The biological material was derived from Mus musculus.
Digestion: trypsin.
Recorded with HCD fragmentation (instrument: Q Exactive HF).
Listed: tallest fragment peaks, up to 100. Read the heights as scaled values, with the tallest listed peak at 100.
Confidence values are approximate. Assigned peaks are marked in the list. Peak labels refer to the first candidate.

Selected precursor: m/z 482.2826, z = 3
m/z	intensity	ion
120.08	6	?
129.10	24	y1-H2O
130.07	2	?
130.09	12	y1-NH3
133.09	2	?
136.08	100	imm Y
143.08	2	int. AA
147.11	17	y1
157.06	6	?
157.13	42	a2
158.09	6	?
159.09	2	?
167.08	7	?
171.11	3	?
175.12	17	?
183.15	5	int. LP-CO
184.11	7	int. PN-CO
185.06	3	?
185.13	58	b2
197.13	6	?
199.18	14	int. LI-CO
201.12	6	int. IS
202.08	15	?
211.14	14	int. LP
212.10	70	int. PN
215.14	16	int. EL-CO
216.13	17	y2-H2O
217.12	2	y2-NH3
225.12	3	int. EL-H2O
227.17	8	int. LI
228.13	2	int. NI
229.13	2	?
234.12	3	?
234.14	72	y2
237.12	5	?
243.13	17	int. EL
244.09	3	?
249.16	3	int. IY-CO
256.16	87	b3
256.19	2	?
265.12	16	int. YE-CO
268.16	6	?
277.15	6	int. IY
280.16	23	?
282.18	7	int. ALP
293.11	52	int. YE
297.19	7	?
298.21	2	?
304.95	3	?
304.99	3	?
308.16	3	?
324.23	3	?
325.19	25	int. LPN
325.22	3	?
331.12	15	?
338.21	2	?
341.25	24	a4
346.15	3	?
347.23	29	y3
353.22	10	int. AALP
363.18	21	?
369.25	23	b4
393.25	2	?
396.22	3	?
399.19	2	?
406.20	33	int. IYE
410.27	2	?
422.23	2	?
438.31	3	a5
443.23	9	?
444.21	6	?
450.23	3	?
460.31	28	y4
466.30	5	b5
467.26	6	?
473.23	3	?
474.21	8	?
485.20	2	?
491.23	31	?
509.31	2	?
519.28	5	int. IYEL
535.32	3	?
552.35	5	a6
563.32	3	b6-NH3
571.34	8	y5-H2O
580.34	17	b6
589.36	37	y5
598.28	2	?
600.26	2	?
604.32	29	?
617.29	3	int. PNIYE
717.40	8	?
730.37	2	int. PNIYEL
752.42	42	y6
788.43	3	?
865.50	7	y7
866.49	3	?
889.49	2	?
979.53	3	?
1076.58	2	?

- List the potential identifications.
  LAALPNIYELISK, probability 99%
Probable co-eluting peptide: SNEILTAIIQGMR/3 at m/z 482.59, with y1 175.12, b2 202.08, b3 331.12, y3 363.18, b4 444.21, y4 491.23, y5 604.32, y6 717.40, y8 889.49